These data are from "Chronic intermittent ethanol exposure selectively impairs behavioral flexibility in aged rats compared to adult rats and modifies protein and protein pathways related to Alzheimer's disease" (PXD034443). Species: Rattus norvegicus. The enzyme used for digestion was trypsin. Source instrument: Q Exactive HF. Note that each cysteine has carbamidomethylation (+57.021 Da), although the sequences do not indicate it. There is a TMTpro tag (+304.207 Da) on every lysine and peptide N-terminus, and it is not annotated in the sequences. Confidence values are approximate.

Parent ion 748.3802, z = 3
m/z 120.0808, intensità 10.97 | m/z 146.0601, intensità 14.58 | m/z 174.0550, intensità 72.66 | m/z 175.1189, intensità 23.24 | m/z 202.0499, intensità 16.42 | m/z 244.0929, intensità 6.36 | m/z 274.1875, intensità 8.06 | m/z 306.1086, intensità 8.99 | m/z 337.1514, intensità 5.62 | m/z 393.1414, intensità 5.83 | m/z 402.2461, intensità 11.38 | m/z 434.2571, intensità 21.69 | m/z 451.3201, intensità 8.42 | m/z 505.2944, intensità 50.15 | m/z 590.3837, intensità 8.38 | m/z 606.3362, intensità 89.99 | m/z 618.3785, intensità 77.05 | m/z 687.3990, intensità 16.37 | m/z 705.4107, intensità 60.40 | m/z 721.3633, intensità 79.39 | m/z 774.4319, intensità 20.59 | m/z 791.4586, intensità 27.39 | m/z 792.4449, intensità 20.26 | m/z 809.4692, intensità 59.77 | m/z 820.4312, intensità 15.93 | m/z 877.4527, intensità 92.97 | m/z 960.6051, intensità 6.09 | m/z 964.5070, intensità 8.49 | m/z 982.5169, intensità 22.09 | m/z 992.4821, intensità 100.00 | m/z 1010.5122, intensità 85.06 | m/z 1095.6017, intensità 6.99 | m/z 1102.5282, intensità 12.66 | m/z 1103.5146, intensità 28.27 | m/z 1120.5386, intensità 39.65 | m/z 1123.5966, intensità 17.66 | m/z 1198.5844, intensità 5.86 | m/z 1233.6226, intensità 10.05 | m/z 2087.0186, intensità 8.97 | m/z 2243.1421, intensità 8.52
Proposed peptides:
* EALSSW[Dioxidation]LQDGVDGFQVR, probability 90%
Modified residues: dioxidation on W6; Chemical formula: C92[13C]7H152N24[15N]2O33; Calculated mass: 2242.1191 Da; Precursor mass error: -0.1 ppm; Matched intensity: 80%; Backbone bonds with an ion: 15 of 16; Source protein: Amino acid transporter heavy chain SLC3A2 (Slc3a2, Q794F9); Protein's organism: Rattus norvegicus; Measured neutral mass: 2242.119 Da
Peak identities:
y9: 992.4821
y8: 877.4527
y5: 606.3362
b6: 1010.5122
y6: 721.3633
b3: 618.3785
b4: 705.4107
b2: 505.2944
y10: 1120.5386
y10-NH3: 1103.5146
y1: 175.1189
a6: 982.5169
b1: 434.2571
b5-H2O: 774.4319
b5: 792.4449
b7: 1123.5966
b4-H2O: 687.3990
y7: 820.4312
y10-H2O: 1102.5282
y3: 402.2461
imm. F: 120.0808
y11: 1233.6226
internal SW[Dioxidation]: 306.1086
a3: 590.3837
y2: 274.1875
a7: 1095.6017
internal QD: 244.0929
internal SSW[Dioxidation]: 393.1414